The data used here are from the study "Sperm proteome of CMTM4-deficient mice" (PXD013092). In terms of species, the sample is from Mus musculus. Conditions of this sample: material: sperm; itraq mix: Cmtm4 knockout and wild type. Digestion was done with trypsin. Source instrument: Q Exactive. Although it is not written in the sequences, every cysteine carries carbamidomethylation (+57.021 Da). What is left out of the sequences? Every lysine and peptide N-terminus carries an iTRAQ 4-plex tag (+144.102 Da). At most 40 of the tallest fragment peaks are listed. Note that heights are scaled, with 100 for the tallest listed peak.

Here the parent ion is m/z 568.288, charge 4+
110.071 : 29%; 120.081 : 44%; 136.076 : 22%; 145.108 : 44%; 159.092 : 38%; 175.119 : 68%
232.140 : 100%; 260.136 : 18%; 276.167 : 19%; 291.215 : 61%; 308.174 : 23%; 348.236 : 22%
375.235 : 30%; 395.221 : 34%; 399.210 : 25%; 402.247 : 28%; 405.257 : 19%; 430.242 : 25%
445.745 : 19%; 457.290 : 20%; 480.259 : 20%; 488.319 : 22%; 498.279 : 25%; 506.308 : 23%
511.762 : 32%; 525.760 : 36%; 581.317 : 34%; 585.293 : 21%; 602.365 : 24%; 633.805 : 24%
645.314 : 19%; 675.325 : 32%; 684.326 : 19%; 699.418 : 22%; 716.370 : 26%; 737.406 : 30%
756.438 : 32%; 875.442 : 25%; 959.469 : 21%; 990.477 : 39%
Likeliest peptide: AADKDTCFSTEGPNLVTR
Estimated confidence: 99%
Modifications: only the fixed ones
Chemical formula: C90[13C]6H156N26[15N]2O33S
Calculated monoisotopic mass: 2269.1252 Da
Share of listed intensity explained: 36%
Bonds covered: 10 of 17
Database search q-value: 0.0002
Species: Mus musculus
Precursor neutral mass: 2269.123 Da
Peak annotations:
Imm-F	120.08
intact tag	145.11
y1	175.12
y2	276.17
y3	375.24
b5^2	395.22
b6^2	445.75
y4	488.32
b7^2	525.76
y5	602.37
b9-H2O^2	633.81
b10-H2O^2	684.33
y6	699.42
y7	756.44